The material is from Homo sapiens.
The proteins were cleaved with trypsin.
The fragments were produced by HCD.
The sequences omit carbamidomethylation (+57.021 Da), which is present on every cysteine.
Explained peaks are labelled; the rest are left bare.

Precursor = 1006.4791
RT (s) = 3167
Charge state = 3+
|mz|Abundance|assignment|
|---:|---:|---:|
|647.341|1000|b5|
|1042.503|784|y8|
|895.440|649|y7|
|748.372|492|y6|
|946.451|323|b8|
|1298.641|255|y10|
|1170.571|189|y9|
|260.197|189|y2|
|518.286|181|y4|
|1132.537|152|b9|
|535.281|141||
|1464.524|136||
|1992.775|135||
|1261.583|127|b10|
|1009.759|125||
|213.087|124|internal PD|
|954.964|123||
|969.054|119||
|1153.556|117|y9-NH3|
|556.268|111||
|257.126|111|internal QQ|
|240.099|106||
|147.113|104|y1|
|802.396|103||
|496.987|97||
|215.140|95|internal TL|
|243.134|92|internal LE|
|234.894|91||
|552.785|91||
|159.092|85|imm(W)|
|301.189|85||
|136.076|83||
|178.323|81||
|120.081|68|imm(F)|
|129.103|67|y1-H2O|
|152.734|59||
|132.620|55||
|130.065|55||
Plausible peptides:
#1 KEFLEPDSWETLDQQQFFTEEELK isolated at M+1 - 0.90
Calculated monoisotopic mass: 3015.4026 Da; Matched intensity: 74%; Protein: Nucleobindin-2 (NUCB2, P80303); Organism: Homo sapiens; Neutral mass: 3016.415 Da (M+1 peak)